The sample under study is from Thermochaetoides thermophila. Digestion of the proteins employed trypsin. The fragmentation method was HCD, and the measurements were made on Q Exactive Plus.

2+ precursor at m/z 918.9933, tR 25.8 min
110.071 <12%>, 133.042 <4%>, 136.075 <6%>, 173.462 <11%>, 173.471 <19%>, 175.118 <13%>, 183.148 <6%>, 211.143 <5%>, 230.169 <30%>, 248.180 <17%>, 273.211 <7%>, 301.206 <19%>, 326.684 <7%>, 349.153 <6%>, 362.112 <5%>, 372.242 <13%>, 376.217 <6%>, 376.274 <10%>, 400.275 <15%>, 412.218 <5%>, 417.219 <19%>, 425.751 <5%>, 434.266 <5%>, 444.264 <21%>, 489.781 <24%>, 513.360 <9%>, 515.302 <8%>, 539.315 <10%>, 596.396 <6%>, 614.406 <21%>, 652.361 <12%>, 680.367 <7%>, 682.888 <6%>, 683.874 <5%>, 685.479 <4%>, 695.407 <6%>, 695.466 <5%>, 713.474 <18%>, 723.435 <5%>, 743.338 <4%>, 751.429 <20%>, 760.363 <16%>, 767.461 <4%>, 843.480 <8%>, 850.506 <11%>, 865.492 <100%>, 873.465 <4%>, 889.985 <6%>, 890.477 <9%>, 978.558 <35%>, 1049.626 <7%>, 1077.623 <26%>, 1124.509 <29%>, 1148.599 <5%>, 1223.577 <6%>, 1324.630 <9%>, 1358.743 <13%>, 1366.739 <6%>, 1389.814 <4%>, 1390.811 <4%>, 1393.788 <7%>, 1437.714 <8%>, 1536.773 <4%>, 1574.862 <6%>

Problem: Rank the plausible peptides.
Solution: [TMT6plex]-AVITVPAYFNDNQR
Conf.: 0.99

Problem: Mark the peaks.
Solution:
136.075  imm(Y)
175.118  y1
230.169  tag ion
273.211  a1
301.206  b1
400.275  b2
417.219  y3
513.360  b3
596.396  b4-H2O
614.406  b4
685.479  a5
695.466  b5-H2O
713.474  b5
1124.509  y9
1223.577  y10
1324.630  y11
1437.714  y12
1536.773  y13

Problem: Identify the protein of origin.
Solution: Ribosome-associated molecular chaperone SSB1 (SSB1, G0SCU5, Chaetomium thermophilum), residues 145 to 158.